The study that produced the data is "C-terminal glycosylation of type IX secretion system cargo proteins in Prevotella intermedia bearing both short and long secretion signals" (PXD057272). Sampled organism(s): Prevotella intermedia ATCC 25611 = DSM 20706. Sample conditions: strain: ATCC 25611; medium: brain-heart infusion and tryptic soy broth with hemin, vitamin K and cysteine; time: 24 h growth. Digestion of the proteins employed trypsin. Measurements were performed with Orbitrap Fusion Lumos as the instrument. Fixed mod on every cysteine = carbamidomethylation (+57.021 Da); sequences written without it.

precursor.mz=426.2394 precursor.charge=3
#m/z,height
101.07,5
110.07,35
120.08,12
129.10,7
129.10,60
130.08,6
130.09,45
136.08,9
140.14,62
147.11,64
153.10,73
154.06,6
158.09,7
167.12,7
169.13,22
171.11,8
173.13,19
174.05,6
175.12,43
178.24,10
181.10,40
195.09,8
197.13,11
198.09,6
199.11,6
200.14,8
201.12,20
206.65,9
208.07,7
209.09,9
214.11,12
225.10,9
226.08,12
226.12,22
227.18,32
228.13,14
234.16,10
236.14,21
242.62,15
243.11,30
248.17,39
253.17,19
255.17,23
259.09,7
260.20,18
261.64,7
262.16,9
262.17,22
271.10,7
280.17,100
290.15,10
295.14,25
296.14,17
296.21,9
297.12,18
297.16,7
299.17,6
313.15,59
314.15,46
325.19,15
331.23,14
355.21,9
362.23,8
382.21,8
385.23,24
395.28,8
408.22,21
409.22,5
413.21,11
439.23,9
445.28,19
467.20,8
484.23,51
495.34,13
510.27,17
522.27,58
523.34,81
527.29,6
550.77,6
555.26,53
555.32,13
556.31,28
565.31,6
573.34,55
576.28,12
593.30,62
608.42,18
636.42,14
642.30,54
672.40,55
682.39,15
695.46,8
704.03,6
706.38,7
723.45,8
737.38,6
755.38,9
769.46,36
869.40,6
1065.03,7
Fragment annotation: no assignments
First choice: no peptide assigned
Observed mass: 1275.696 Da